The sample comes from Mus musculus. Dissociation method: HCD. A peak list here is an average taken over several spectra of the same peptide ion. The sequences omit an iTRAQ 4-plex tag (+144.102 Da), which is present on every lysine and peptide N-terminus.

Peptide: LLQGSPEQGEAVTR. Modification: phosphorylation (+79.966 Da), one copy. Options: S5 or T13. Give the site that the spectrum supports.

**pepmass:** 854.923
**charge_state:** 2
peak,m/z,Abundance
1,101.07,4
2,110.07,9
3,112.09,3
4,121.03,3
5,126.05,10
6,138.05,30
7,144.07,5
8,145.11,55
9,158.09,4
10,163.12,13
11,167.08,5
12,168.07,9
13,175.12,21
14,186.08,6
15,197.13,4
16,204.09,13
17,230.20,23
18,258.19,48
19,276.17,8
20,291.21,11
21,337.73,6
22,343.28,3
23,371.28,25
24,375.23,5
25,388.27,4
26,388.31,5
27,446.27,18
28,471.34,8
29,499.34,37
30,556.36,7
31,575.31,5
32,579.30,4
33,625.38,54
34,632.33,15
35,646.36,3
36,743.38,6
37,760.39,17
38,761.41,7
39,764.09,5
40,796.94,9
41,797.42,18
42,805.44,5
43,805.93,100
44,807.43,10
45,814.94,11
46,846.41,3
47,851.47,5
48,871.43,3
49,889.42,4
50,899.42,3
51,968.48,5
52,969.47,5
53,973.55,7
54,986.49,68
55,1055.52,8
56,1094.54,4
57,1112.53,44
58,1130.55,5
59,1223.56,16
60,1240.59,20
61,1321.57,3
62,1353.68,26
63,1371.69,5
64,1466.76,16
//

The peptide is LLQGS(ph)PEQGEAVTR; the site is S5. ion(s): y_4 at 446.27, y_7 at 760.39 and y_9 at 986.49 | fits: S5 | does not fit: T13.

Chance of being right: 99%
Peak labels: y_1 = 175.12, y_2 = 276.17, y_3 = 375.23, y_4 = 446.27, y_5 = 575.31, y_6 = 632.33, y_7 = 760.39, y_9 = 986.49, b_1 = 258.19, b_2 = 371.28, b_3 = 499.34, b_4 = 556.36, y_1-NH3 = 158.09, y_8-H2O = 871.43, y_9-H2O = 968.48, y_11-H3PO4 = 1112.53, y_12-H3PO4 = 1240.59, y_13-H3PO4 = 1353.68, b_5-H3PO4 = 625.38, b_7-H3PO4 = 851.47, a_1 = 230.20, a_2 = 343.28, a_3 = 471.34, precursor-H3PO4(2+) = 805.93, precursor-NH3(2+) = 846.41, Q immonium = 101.07, R-NH3 immonium = 112.09, tag ion = 145.11, y_9-H2O iso1 = 969.47